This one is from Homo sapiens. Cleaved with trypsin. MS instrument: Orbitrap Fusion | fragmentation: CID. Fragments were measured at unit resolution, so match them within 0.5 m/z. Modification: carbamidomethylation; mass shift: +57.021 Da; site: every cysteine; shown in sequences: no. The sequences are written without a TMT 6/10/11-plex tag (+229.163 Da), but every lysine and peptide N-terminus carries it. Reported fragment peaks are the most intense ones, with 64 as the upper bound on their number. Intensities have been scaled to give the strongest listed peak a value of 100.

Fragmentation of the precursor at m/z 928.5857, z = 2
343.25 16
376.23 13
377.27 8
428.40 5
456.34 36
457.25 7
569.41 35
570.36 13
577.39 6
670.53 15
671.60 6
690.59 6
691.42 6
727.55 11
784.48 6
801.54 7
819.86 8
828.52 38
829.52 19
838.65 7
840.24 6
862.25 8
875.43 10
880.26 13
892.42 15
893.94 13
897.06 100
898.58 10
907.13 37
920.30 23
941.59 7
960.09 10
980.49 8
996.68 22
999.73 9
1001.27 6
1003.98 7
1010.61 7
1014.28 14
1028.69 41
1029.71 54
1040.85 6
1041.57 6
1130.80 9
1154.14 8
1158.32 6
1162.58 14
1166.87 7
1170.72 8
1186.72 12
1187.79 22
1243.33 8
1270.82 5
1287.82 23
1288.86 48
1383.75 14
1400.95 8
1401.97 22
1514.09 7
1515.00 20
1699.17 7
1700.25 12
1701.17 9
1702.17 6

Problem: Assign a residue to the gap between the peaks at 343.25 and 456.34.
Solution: Peak-to-peak difference 113.09; matches leucine or isoleucine (L/I), residue mass 113.08.

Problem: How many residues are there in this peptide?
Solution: 13 residues long.

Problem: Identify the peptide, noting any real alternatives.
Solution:
1. LLITGTPLQNSLK | 99%

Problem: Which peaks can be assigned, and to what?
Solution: 376.23 = y1; 690.59 = y4; 1028.69 = y7; 1186.72 = y9; 1287.82 = y10; 1400.95 = y11; 343.25 = b1; 456.34 = b2; 569.41 = b3; 670.53 = b4; 727.55 = b5; 828.52 = b6; 1166.87 = b9; 801.54 = y5-17; 1010.61 = y7-18; 1270.82 = y10-17; 1383.75 = y11-17; 428.40 = a2; 457.25 = b2 13C; 570.36 = b3 13C; 671.60 = b4 13C; 829.52 = b6 13C

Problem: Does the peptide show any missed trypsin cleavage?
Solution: Missed sites: 0.